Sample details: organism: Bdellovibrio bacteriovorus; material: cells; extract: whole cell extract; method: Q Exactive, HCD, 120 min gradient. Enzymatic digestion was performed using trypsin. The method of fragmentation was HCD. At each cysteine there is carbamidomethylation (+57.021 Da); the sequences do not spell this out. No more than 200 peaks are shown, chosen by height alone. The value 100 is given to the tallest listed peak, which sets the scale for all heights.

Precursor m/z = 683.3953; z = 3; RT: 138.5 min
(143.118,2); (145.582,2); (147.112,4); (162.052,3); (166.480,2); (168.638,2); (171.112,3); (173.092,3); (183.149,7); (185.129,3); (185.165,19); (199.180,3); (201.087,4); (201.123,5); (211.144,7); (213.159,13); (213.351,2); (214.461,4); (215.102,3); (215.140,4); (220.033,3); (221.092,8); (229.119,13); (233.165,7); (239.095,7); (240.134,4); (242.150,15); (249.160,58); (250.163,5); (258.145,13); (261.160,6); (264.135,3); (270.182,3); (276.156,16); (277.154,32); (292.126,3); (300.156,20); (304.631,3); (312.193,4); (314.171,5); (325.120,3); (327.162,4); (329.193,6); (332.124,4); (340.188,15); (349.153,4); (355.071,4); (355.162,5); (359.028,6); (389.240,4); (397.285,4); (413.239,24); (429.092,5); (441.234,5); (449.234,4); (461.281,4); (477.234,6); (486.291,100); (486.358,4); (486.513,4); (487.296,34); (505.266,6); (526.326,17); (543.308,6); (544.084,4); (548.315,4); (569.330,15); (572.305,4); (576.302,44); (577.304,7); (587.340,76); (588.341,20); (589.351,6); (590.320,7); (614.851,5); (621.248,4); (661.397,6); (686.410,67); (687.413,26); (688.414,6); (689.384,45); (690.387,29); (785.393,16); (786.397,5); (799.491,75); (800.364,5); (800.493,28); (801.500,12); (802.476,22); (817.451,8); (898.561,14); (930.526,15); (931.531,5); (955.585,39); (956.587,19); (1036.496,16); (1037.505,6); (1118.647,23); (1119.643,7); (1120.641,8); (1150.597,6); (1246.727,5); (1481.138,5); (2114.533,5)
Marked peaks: 147.112 = y1, 173.092 = EA-CO internal, 183.149 = PL-CO internal, 185.129 = AL internal, 185.165 = IV-CO internal, 201.087 = EA internal, 201.123 = VT internal, 211.144 = PL internal, 213.159 = IV internal, 221.092 = YG internal, 229.119 = VE internal, 242.150 = IQ internal, 249.160 = a2, 250.163 = a2 13C, 258.145 = y2-H2O, 270.182 = GVI internal, 276.156 = y2, 277.154 = b2, 300.156 = VEA internal, 312.193 = TPL internal, 314.171 = EAL internal, 340.188 = PLE internal, 349.153 = QYG internal, 389.240 = y3, 413.239 = IVEA internal, 441.234 = TPLE internal, 486.291 = y4, 487.296 = y4 13C, 505.266 = b4, 569.330 = y5-H2O, 576.302 = b5, 577.304 = b5 13C, 587.340 = y5, 588.341 = y5 13C, 614.851 = y11-H2O 2+, 686.410 = y6, 687.413 = y6 13C, 688.414 = y6 13C2, 689.384 = b6, 690.387 = b6 13C, 799.491 = y7, 800.493 = y7 13C, 801.500 = y7 13C2, 802.476 = b7, 898.561 = y8, 930.526 = b8, 931.531 = b8 13C, 955.585 = y9, 956.587 = y9 13C, 1118.647 = y10, 1119.643 = y10 13C, 1120.641 = y10 13C2, 1150.597 = b10
First choice: YIVEALIQYGVIVTPLEK 0.99
Formula: C98H158N20O27
Theoretical neutral mass: 2047.1605 Da
Precursor error: +1.7 ppm
Protein: Uncharacterized protein (B9G79_04000, A0A1Z3N5P7)
Location: 223-240
Taxon: Bdellovibrio bacteriovorus
Residues whose order the peaks leave open: Y1-I2, V3-E4